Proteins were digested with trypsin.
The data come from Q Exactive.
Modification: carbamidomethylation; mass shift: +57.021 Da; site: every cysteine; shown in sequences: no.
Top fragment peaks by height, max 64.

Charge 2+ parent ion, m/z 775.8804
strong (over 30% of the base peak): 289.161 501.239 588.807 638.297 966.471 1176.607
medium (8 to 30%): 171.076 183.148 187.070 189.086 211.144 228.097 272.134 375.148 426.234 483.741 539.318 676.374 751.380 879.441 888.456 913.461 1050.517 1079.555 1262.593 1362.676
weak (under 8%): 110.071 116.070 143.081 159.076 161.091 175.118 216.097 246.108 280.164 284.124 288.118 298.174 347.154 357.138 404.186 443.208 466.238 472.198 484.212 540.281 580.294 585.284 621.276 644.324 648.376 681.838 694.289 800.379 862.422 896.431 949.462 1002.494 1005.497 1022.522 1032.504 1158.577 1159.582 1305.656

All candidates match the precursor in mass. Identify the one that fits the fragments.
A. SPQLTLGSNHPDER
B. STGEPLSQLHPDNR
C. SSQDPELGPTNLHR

The answer is B. Counting the matched b and y ions gives 2 for A, 25 for B and 1 for C.

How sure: 0.99
Assigned peaks: 110.071 imm. H, 159.076 internal TG, 161.091 a2, 171.076 b2-H2O, 175.118 y1, 183.148 internal PL-CO, 187.070 internal GE, 189.086 b2, 211.144 internal PL, 216.097 internal SQ, 228.097 b3-H2O, 246.108 b3, 272.134 y2-NH3, 280.164 internal PLS-H2O, 284.124 internal GEP, 288.118 internal TGE, 289.161 y2, 298.174 internal PLS, 347.154 a4, 357.138 b4-H2O, 375.148 b4, 404.186 y3, 426.234 internal PLSQ, 466.238 internal SQLH, 472.198 b5, 483.741 y8++, 484.212 y4-NH3, 501.239 y4, 539.318 internal PLSQL, 540.281 y9++, 580.294 y10-NH3++, 585.284 b6, 588.807 y10++, 621.276 y5-NH3, 638.297 y5, 644.324 y11-H2O++, 676.374 internal PLSQLH, 681.838 y12++, 751.380 y6, 800.379 b8, 879.441 y7, 896.431 b9-NH3, 913.461 b9, 966.471 y8, 1022.522 a10, 1032.504 b10-H2O, 1050.517 b10, 1079.555 y9, 1159.582 y10-NH3, 1176.607 y10, 1262.593 b12, 1305.656 y11, 1362.676 y12